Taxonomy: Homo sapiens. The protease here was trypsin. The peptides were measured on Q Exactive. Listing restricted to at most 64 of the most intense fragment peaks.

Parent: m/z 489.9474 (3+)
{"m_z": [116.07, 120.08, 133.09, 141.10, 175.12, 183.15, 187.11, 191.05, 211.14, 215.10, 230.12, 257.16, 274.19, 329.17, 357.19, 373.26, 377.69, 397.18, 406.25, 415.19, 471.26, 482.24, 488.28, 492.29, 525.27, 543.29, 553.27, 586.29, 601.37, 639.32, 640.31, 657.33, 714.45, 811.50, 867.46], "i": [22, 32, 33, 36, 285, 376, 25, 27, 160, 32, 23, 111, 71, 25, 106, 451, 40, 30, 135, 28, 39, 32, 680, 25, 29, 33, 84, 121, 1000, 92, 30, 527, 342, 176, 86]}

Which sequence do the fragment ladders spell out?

Charge 3+ and m/z 489.9474 put the neutral mass of the precursor at 1466.820 Da.

The y-ion series, read from the C-terminus, with a start of 19.018 (water plus a proton):
y1 175.12: +156.10 = R
y2 274.19: +99.07 = V
y3 373.26: +99.07 = V
y4 488.28: +115.02 = D
y5 601.37: +113.09 = L/I
y6 714.45: +113.08 = L/I
y7 811.50: +97.05 = P
Mass difference, last y ion to MH+: 656.33 = a stretch that the mass alone does not identify

b fragments, read from the N-terminus, starting with one proton (1.007):
b? 357.19: +356.18 = a stretch that the mass alone does not identify
b? 586.29: +229.10 = perhaps Q + T (order unknown)
b? 657.33: +71.04 = A
b? 867.46: +210.13 = perhaps L/I + P (order unknown)

These singly charged ions give only part of the sequence: {356.18}{229.10}APLLDVVR. Read L as L or I.

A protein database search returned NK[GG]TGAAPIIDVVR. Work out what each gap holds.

NK[GG] weighs 356.181, for the gap of 356.18.
TGA weighs 229.106, for the gap of 229.10.
Peptide mass: 1466.821 Da (calculated).

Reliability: 0.99
Explained peaks: 175.12: y1, 274.19: y2, 373.26: y3, 488.28: y4, 601.37: y5, 714.45: y6, 811.50: y7, 406.25: y7^2, 357.19: b2, 586.29: b5, 657.33: b6, 329.17: b6^2, 377.69: b7^2, 867.46: b8, 257.16: y2-NH3, 639.32: b6-H2O, 640.31: b6-NH3, 183.15: PI-CO internal, 187.11: DV-CO internal, 211.14: PI internal, 215.10: DV internal, 230.12: TGA internal